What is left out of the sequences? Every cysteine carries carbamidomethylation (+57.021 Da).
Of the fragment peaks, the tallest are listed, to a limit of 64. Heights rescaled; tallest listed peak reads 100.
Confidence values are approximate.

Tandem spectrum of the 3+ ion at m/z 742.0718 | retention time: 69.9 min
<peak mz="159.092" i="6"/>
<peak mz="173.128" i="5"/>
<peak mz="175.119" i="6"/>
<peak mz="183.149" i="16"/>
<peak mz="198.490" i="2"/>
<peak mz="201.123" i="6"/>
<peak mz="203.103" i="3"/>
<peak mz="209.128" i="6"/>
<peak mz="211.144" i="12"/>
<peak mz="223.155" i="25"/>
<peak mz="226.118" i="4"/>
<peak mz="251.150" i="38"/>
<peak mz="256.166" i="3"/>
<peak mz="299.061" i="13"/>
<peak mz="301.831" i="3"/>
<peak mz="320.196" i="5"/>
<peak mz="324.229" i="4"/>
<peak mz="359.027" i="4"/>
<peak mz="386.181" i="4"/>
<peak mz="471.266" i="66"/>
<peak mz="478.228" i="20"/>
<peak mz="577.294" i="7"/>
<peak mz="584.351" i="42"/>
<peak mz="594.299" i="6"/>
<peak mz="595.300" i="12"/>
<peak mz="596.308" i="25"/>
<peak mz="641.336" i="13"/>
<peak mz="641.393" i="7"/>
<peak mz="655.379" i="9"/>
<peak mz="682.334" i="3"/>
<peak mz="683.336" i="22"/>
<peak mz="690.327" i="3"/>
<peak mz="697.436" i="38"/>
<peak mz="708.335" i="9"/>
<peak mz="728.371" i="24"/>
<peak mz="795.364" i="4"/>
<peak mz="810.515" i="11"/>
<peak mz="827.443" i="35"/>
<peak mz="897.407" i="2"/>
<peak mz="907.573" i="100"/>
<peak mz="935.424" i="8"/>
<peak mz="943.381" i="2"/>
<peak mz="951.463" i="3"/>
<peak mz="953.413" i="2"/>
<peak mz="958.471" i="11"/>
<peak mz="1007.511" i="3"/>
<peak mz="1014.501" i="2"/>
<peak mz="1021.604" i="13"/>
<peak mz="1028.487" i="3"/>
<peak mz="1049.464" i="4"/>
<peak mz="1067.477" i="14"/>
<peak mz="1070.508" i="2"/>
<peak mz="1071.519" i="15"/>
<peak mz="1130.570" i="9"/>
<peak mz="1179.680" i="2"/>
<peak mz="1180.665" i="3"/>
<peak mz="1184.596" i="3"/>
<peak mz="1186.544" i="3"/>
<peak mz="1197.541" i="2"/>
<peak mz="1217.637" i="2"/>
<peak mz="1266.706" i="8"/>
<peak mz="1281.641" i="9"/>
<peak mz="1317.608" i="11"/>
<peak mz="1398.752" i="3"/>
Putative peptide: HLPPPADVMSGTNPLLLPQAR
Match probability: 99%
PTMs: none | Matched intensity: 65% | Cleavages seen: 12 of 20 | Organism: Sordaria macrospora
Fragment matches:
m/z 175.119: y1 +R
m/z 471.266: y4 +PQA
m/z 584.351: y5 +L
m/z 697.436: y6 +L
m/z 810.515: y7 +L
m/z 907.573: y8 +P
m/z 1021.604: y9 +N
m/z 1179.680: y11 +GT
m/z 1266.706: y12 +S
m/z 251.150: b2 +HL
m/z 728.371: b7
m/z 827.443: b8 +V
m/z 958.471: b9 +M
m/z 1317.608: b13
m/z 223.155: a2
m/z 183.149: internal LP-28
m/z 211.144: internal LP
m/z 226.118: internal PQ
m/z 324.229: internal PLL
m/z 478.228: internal PPPAD
m/z 577.294: internal PPPADV

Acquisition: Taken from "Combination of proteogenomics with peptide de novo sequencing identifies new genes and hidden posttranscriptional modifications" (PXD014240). The sample was sourced from Sordaria macrospora. Conditions of this sample: strain: R19027 (wild type); genotype: wild type; genome: PRJNA391581; material: mycelium; time: 7 days; medium: BMM liquid medium; method: trypsin digestion, pH 8. Digestion: trypsin.